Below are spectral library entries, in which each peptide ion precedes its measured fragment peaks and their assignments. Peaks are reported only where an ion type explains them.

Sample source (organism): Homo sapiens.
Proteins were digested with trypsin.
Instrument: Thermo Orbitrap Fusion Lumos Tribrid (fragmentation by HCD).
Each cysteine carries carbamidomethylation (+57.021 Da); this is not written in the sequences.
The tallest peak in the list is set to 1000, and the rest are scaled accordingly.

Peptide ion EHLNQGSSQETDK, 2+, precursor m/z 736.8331
<pre>
m/z 110.071 intensidad 437 "imm(H)"
m/z 129.102 intensidad 285 "y1-H2O"
m/z 130.086 intensidad 157 "y1-NH3"
m/z 147.112 intensidad 284 "y1"
m/z 223.154 intensidad 87 "internal HL-CO"
m/z 239.113 intensidad 214 "a2"
m/z 249.098 intensidad 1000 "b2-H2O"
m/z 251.150 intensidad 90 "internal HL"
m/z 262.139 intensidad 191 "y2"
m/z 267.108 intensidad 996 "b2"
m/z 362.182 intensidad 182 "b3-H2O"
m/z 363.187 intensidad 458 "y3"
m/z 380.192 intensidad 335 "b3"
m/z 474.216 intensidad 91 "y4-H2O"
m/z 492.228 intensidad 106 "y4"
m/z 603.260 intensidad 72 "y5-NH3"
m/z 707.318 intensidad 91 "y6"
m/z 851.373 intensidad 139 "y8"
m/z 1093.465 intensidad 83 "y10"
</pre>
Certainty: 99%

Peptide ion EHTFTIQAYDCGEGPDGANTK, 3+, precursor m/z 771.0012
<pre>
m/z 133.042 intensidad 128 "imm(C(cam))"
m/z 136.075 intensidad 958 "imm(Y)"
m/z 147.112 intensidad 112 "y1"
m/z 248.159 intensidad 151 "y2"
m/z 249.097 intensidad 151 "b2-H2O"
m/z 267.107 intensidad 373 "b2"
m/z 270.107 intensidad 146 "internal GPD"
m/z 279.096 intensidad 142 "internal YD"
m/z 347.101 intensidad 163 "internal CGE"
m/z 350.143 intensidad 280 "b3-H2O"
m/z 351.675 intensidad 108 "y7²⁺"
m/z 362.202 intensidad 289 "y3"
m/z 368.156 intensidad 238 "b3"
m/z 433.239 intensidad 116 "y4"
m/z 490.262 intensidad 689 "y5"
m/z 497.214 intensidad 151 "b4-H2O"
m/z 515.225 intensidad 127 "b4"
m/z 598.261 intensidad 658 "b5-H2O"
m/z 605.288 intensidad 194 "y6"
m/z 616.272 intensidad 422 "b5"
m/z 702.341 intensidad 486 "y7"
m/z 711.346 intensidad 463 "b6-H2O"
m/z 729.356 intensidad 299 "b6"
m/z 741.352 intensidad 102 "y8-H2O"
m/z 742.338 intensidad 147 "y8-NH3"
m/z 759.363 intensidad 1000 "y8"
m/z 839.404 intensidad 168 "b7-H2O"
m/z 857.414 intensidad 302 "b7"
m/z 888.406 intensidad 129 "y9"
m/z 910.435 intensidad 186 "b8-H2O"
m/z 928.448 intensidad 377 "b8"
m/z 945.426 intensidad 462 "y10"
m/z 1105.460 intensidad 178 "y11"
m/z 1220.486 intensidad 176 "y12"
</pre>
Certainty: 99%